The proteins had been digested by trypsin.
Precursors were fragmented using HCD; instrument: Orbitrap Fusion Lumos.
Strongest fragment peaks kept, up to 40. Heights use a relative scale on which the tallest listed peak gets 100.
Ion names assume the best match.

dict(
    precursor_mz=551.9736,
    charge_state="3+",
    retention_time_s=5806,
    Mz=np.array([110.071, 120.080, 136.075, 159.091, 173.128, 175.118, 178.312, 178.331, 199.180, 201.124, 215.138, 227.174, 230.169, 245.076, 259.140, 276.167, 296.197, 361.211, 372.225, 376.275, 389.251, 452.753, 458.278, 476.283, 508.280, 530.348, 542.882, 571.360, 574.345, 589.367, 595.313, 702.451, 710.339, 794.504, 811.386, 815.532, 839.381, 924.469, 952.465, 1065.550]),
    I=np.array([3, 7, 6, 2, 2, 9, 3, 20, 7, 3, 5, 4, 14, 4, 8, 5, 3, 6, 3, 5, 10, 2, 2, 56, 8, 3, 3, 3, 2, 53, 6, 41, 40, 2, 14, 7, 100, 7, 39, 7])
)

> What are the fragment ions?
175.12 y1 +R, 276.17 y2 +T, 389.25 y3 +L, 476.28 y4 +S, 589.37 y5 +L, 702.45 y6 +L, 815.53 y7 +I, 361.21 b1 +[TMT6plex]-M, 508.28 b2 +F, 595.31 b3 +S, 710.34 b4 +D, 839.38 b5 +E, 952.47 b6 +I, 1065.55 b7 +L, 259.14 y2-NH3, 372.23 y3-NH3, 571.36 y5-H2O, 811.39 a5, 924.47 a6, 173.13 int LS-CO, 199.18 int IL-CO, 201.12 int LS, 215.14 int LT, 227.17 int IL, 245.08 int DE, 120.08 imm(F), 230.17 whole tag

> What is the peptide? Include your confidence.
[TMT6plex]-MFSDEILLSLTR (very high)

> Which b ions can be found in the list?
b1, b2, b3, b4, b5, b6 and b7.

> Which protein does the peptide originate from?
Protein O-glucosyltransferase 3 (POGLUT3, Q7Z4H8), residues 216 to 227.